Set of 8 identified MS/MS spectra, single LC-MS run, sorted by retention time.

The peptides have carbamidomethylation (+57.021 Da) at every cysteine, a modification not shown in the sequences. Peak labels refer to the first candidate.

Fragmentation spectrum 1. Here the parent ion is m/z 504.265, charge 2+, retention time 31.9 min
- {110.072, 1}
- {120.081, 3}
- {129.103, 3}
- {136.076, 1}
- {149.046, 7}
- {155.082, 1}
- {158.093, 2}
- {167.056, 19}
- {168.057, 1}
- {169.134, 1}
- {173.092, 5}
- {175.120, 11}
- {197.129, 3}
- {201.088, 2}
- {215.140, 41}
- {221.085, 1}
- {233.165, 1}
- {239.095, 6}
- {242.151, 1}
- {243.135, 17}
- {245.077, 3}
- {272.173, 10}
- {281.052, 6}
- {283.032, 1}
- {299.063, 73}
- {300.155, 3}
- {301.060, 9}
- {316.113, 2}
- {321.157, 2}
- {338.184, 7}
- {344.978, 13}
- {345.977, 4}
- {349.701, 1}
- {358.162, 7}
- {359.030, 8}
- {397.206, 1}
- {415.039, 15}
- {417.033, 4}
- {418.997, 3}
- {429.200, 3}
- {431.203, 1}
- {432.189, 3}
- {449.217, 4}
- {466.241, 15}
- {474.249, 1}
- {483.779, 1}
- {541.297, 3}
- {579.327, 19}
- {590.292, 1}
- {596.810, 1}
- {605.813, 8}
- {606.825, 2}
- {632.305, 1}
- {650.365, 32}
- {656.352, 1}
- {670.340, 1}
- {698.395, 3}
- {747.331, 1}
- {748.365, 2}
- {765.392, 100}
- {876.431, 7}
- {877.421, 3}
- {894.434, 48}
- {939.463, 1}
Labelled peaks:
ion	m/z
y1 +R	175.120
y2 +Y	338.184
y3 +Q	466.241
y4 +I	579.327
y5 +A	650.365
y6 +D	765.392
y7 +E	894.434
b2 +IE	243.135
b3 +D	358.162
b4 +A	429.200
b6 +IQ	670.340
y1-NH3	158.093
y2-NH3	321.157
y3-NH3	449.217
y6-NH3	748.365
y7-H2O	876.431
a2	215.140
int. IQ	242.151
int. ED	245.077
int. DAI	300.155
int. EDA	316.113
imm Y	136.076
Interpretation: IEDAIQYR (confident)

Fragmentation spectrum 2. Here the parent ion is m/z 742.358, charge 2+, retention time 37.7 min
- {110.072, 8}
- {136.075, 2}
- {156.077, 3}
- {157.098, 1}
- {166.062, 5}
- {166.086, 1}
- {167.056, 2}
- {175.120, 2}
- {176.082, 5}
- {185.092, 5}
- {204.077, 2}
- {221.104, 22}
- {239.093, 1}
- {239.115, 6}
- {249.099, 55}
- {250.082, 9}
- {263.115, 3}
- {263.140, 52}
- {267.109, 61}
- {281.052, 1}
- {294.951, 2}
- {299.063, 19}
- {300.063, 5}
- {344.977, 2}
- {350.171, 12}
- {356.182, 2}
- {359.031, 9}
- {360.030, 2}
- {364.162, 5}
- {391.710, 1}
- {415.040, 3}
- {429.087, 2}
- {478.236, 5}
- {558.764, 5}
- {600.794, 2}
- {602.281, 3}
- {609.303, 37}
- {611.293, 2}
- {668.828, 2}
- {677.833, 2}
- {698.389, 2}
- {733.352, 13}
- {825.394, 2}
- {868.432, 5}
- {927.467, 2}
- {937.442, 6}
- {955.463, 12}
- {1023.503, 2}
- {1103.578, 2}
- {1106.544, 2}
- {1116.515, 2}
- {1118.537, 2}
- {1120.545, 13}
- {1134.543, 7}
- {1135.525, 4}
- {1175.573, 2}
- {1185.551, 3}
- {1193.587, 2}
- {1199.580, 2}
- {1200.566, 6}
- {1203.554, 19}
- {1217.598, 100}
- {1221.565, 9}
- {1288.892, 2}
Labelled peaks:
ion	m/z
y1 +F	166.086
y2 +P	263.140
y3 +S	350.171
y4 +Q	478.236
y8	1023.503
y9 +P	1120.545
y10 +P	1217.598
y10^2	609.303
y11^2 +H	677.833
b2 +EH	267.109
b3 +P	364.162
b9	1134.543
b10 +S	1221.565
b10^2	611.293
y10-H2O	1199.580
y10-NH3	1200.566
y10-NH3^2	600.794
y11-H2O^2	668.828
b2-H2O	249.099
b7-H2O	825.394
b9-H2O	1116.515
b9-H2O^2	558.764
b10-H2O	1203.554
b10-H2O^2	602.281
a2	239.115
a9	1106.544
precursor-H2O^2	733.352
int. SP-CO	157.098
int. SP	185.092
imm H	110.072
imm Y	136.075
Interpretation: EHPPRPEYQSPF (confident)

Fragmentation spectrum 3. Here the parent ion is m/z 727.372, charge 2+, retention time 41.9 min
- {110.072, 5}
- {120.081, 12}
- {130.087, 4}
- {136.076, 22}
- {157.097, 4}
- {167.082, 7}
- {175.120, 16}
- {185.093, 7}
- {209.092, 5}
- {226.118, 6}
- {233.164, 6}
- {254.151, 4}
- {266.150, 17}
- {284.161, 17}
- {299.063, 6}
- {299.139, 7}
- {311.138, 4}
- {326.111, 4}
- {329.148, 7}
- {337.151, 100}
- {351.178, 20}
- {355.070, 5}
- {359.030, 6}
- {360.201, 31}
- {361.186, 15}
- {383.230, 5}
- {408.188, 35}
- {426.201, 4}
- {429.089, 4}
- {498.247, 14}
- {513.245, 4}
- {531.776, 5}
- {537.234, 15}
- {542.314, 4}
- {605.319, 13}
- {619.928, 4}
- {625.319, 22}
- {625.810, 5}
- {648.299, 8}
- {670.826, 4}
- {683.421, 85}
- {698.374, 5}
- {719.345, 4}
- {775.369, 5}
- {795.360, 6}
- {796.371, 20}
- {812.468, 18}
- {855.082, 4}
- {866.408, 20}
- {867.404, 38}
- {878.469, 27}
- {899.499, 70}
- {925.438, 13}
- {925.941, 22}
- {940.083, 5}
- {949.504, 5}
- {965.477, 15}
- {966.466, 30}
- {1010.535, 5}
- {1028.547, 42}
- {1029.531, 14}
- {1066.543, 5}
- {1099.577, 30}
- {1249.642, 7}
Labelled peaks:
ion	m/z
y1 +R	175.120
y4 +GGA	360.201
y7 +PLL	683.421
y8 +E	812.468
y9 +S	899.499
y10 +E	1028.547
y11 +A	1099.577
b4	426.201
y10-H2O	1010.535
y12-H2O^2	605.319
b2-H2O	209.092
b3-H2O	337.151
b4-H2O	408.188
b5-H2O	537.234
int. PQ	226.118
int. QAE-H2O	311.138
int. QAE	329.148
Interpretation: EPQAESEPLLGGAR (confident)

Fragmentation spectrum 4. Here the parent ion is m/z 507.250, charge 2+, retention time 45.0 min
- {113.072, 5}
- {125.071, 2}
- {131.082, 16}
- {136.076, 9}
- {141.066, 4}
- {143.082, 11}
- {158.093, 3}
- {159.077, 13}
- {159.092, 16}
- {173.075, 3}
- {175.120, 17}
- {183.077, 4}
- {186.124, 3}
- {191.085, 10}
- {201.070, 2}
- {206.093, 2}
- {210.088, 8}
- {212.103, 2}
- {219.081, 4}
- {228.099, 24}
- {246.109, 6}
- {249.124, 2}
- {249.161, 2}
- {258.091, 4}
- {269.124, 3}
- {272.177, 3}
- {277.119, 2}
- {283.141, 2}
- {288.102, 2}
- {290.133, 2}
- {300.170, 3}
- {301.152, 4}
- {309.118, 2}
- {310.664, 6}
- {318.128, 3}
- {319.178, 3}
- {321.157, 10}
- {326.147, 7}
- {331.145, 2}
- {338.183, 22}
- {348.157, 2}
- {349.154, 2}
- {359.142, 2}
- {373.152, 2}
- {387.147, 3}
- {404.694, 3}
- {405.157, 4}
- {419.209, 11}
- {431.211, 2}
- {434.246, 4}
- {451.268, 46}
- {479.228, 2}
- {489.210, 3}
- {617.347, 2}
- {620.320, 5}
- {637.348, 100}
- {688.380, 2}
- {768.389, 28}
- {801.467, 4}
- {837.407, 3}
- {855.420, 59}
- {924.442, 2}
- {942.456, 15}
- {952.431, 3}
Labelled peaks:
ion	m/z
y1 +R	175.120
y2 +Y	338.183
y3 +L	451.268
y4 +W	637.348
y4^2	319.178
y5 +M	768.389
y6 +S	855.420
y7 +S	942.456
b2 +AS	159.077
b3 +S	246.109
y1-NH3	158.093
y2-NH3	321.157
y3-NH3	434.246
y4-NH3	620.320
y4-NH3^2	310.664
y6-H2O	837.407
y6-H2O^2	419.209
y7-H2O	924.442
b2-H2O	141.066
b3-H2O	228.099
b4-H2O	359.142
a2	131.082
int. SM-CO	191.085
int. SM-H2O	201.070
int. SM	219.081
int. WL-CO	272.177
int. MW-CO	290.133
int. WL	300.170
int. MW	318.128
int. MWL	431.211
imm Y	136.076
imm W	159.092
Interpretation: ASSMWLYR (confident)

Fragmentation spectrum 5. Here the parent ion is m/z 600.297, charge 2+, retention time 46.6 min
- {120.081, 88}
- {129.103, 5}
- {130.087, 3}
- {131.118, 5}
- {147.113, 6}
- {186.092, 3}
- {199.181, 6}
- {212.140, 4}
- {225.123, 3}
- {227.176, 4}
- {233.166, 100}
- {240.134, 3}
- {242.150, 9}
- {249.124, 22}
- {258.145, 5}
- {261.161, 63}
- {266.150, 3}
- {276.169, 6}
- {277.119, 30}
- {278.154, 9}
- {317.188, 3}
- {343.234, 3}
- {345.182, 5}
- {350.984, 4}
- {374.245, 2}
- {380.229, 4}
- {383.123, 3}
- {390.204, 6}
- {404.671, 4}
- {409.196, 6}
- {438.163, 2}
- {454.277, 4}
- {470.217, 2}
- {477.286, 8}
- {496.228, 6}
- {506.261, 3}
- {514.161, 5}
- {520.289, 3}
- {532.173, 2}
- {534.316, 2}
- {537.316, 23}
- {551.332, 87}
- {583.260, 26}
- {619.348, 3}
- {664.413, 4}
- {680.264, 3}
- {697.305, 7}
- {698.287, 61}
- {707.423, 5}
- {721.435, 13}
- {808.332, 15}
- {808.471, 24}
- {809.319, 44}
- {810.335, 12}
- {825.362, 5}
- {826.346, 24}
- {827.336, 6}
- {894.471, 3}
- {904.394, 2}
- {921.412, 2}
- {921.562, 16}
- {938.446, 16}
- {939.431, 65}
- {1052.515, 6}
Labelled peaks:
ion	m/z
y1 +K	147.113
y2 +M	278.154
y3 +M	409.196
y4 +S	496.228
y5 +S	583.260
y6 +N(deam)	698.287
y7 +Q	826.346
y8 +L	939.431
y8^2	470.217
y9 +L	1052.515
b2 +FL	261.161
b3 +L	374.245
y1-H2O	129.103
y1-NH3	130.087
y7-H2O	808.332
y7-NH3	809.319
y7-H2O^2	404.671
y8-H2O	921.412
a2	233.166
int. LL-CO	199.181
int. LL	227.176
int. LQ	242.150
imm F	120.081
Interpretation: FLLQN(deam)SSMMK (probable)

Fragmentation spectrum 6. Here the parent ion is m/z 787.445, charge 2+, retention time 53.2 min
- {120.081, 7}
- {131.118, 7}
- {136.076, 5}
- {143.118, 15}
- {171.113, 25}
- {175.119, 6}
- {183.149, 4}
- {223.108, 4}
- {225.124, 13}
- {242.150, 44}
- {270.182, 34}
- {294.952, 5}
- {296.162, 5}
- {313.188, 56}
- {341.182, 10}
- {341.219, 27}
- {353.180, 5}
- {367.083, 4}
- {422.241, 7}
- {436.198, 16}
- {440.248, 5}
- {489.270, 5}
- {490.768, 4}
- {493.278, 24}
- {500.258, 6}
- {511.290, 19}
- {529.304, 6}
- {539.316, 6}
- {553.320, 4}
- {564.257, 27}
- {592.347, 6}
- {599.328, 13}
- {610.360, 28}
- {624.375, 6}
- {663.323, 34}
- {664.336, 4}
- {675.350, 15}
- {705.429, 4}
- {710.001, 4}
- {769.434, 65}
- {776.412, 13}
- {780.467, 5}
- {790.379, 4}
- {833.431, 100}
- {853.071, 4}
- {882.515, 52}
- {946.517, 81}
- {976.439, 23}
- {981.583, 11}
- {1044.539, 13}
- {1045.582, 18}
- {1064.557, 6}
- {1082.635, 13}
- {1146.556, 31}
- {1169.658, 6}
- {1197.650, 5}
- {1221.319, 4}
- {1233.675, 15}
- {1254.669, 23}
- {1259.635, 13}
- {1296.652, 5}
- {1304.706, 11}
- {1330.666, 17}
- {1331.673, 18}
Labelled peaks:
ion	m/z
y1 +R	175.119
y3 +NM(ox)	436.198
y4 +Q	564.257
y5 +V	663.323
y6 +L	776.412
y7 +G	833.431
y8 +L	946.517
y9 +V	1045.582
y11 +ST	1233.675
y12 +A	1304.706
b2 +AV	171.113
b3 +V	270.182
b4 +A	341.219
b6 +ST	529.304
y4-CH4SO	500.258
y5-CH4SO	599.328
y7-CH4SO	769.434
y8-CH4SO	882.515
y9-CH4SO	981.583
y10-CH4SO	1082.635
b6-H2O	511.290
b7-H2O	610.360
b9-H2O	780.467
a2	143.118
Interpretation: AVVASTVLGLVQNM(ox)R (confident)

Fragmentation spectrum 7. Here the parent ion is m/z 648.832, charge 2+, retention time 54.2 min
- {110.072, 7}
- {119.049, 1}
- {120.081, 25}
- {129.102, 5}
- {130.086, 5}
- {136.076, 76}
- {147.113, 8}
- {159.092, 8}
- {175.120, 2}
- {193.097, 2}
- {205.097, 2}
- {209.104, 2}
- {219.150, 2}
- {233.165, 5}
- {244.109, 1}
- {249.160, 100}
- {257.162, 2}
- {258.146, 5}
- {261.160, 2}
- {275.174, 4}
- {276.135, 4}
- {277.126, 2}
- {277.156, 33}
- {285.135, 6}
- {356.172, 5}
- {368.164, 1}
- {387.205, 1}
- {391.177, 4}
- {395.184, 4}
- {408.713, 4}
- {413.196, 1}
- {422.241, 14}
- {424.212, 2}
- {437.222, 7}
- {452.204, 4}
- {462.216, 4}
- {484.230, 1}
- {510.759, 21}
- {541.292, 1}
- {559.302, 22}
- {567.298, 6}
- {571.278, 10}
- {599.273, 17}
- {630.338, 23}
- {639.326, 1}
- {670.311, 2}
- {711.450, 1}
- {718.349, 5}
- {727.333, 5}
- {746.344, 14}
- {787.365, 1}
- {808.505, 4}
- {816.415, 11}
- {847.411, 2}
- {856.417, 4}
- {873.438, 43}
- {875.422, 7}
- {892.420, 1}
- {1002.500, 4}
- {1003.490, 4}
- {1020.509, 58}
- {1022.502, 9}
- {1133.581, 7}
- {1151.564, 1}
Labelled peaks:
ion	m/z
y1 +K	147.113
y2 +Q	275.174
y3 +F	422.241
y4 +H	559.302
y5 +A	630.338
y6 +W	816.415
y6^2	408.713
y7 +G	873.438
y7^2	437.222
y8 +F	1020.509
y8^2	510.759
y9 +L	1133.581
y9^2	567.298
b2 +YL	277.156
b7	875.422
b8 +F	1022.502
y1-H2O	129.102
y1-NH3	130.086
y2-H2O	257.162
y2-NH3	258.146
y4-H2O	541.292
y7-NH3	856.417
y8-NH3	1003.490
a2	249.160
int. FG	205.097
int. AH	209.104
int. LF-CO	233.165
int. GW	244.109
int. LF	261.160
int. FQ	276.135
int. HF	285.135
int. AHF	356.172
int. FGW	391.177
int. WAH	395.184
int. HFQ	413.196
int. GWAH	452.204
int. FGWA	462.216
int. AHFQ	484.230
imm H	110.072
imm F	120.081
imm Y	136.076
imm W	159.092
Interpretation: YLFGWAHFQK (confident)

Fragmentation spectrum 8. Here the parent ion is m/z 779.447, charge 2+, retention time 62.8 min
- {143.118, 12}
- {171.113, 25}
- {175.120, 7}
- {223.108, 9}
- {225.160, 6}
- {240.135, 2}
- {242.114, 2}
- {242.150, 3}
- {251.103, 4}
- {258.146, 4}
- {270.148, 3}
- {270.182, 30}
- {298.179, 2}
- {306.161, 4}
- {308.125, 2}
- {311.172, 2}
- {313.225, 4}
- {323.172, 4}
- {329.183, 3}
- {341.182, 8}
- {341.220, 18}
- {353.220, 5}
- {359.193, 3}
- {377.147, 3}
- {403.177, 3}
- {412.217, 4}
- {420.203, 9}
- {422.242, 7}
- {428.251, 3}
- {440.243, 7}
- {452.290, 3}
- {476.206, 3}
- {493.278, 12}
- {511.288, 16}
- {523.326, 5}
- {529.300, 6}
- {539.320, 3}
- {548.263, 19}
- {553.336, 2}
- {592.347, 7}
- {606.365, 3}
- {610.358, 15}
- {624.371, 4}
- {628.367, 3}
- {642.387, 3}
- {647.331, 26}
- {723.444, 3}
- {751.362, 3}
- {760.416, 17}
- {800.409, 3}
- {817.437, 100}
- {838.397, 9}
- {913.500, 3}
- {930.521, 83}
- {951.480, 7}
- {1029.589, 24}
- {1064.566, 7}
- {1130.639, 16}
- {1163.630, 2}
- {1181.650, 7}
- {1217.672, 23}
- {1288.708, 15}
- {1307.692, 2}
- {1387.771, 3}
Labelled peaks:
ion	m/z
y1 +R	175.120
y2 +M	306.161
y3 +N	420.203
y4 +Q	548.263
y5 +V	647.331
y6 +L	760.416
y7 +G	817.437
y8 +L	930.521
y9 +V	1029.589
y10 +T	1130.639
y11 +S	1217.672
y12 +A	1288.708
y13 +V	1387.771
b2 +AV	171.113
b3 +V	270.182
b4 +A	341.220
b5 +S	428.251
b6 +T	529.300
b7 +V	628.367
y3-NH3	403.177
y7-NH3	800.409
y8-NH3	913.500
b6-H2O	511.288
b7-H2O	610.358
b8-H2O	723.444
a2	143.118
a4	313.225
int. VAS-H2O	240.135
int. VAS	258.146
int. VAST	359.193
Interpretation: AVVASTVLGLVQNMR (confident)
Likely also present: SYGSVLLSAEEFQK (2+), giving b2 251.103, b3 308.125, y3 422.242, y6 751.362, y7 838.397, y8 951.480, y9 1064.566, y10 1163.630, y12 1307.692

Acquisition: Species of origin: Homo sapiens. Fragmentation | HCD.